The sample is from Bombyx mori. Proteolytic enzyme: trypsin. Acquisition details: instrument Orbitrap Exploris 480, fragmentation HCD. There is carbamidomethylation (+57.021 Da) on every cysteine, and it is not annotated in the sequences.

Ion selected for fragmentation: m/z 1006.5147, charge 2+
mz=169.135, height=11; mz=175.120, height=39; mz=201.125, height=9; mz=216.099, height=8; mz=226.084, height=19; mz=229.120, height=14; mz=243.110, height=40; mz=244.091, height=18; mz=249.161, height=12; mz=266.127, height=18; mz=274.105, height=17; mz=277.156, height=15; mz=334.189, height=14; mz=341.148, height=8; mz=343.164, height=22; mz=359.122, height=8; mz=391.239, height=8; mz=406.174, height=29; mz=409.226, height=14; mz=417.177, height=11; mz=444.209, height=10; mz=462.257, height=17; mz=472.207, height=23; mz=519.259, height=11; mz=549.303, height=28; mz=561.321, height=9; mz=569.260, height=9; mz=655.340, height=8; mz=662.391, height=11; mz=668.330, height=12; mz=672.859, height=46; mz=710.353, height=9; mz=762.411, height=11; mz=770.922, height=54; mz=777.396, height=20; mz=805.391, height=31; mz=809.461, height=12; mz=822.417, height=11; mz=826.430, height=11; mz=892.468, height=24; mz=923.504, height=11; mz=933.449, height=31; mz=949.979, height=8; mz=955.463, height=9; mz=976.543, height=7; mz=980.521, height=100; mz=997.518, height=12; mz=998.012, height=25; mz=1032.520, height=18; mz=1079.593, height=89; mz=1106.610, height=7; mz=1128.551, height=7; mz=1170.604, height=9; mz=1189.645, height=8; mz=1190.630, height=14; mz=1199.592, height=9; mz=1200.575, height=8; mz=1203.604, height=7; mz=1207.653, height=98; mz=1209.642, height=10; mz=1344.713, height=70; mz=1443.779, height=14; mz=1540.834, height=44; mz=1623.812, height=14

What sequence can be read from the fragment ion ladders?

Precursor at m/z 1006.5147 and 2+, hence neutral mass 2011.015 Da.

y ladder, read from the C-terminal end, beginning with water plus a proton (19.018):
y1 175.120: +156.102 = R
y(n) 549.303: +374.183 = a gap, not read here
y(n) 662.391: +113.088 = L/I
y(n) 809.461: +147.070 = F
y(n) 923.504: +114.043 = N
y(n) 980.521: +57.017 = G
y(n) 1079.593: +99.072 = V
y(n) 1207.653: +128.060 = Q
y(n) 1344.713: +137.060 = H
y(n) 1443.779: +99.066 = V
y(n) 1540.834: +97.055 = P
Last y ion to whole peptide (MH+): 471.19 = a gap, not read here

With a proton (1.007) as the starting point, the b ladder from the N-terminus reads:
b2 229.120: +228.113 = a gap consistent with D + L/I, or E + V, or M + P
b3 343.164: +114.044 = N
b4 472.207: +129.043 = E
b5 569.260: +97.053 = P
b6 668.330: +99.070 = V
b7 805.391: +137.061 = H
b8 933.449: +128.058 = Q
b9 1032.520: +99.071 = V

Combined: [gap 228.113]NEPVHQVGNFL[gap 374.183]R. These steps give only the mass of each gap. L = Leu or Ile.

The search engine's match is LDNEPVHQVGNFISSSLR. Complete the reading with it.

The gap of 228.113 is LD, calculated 228.111.
The gap of 374.183 is SSSL, calculated 374.180.
The peptide's calculated mass is 2011.012 Da.

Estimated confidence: high
Assignments:
y9	980.521
y11	1207.653
y10	1079.593
y12	1344.713
y14++	770.922
y12++	672.859
y14	1540.834
y1	175.120
b8	933.449
b7	805.391
y5	549.303
precursor-NH3++	998.012
y16++	892.468
b4	472.207
b3	343.164
a7	777.396
int HQ	266.127
b9	1032.520
y11-NH3	1190.630
y13	1443.779
int PVH	334.189
b2	229.120
precursor-H2O++	997.518
y7	809.461
b6	668.330
y6	662.391
y14-NH3++	762.411
y8	923.504
y15-H2O++	826.430
a4	444.209
b5	569.260
int PVHQV	561.321
a2	201.125
y11-H2O	1189.645
int NEP	341.148
int DNE	359.122
y17++	949.979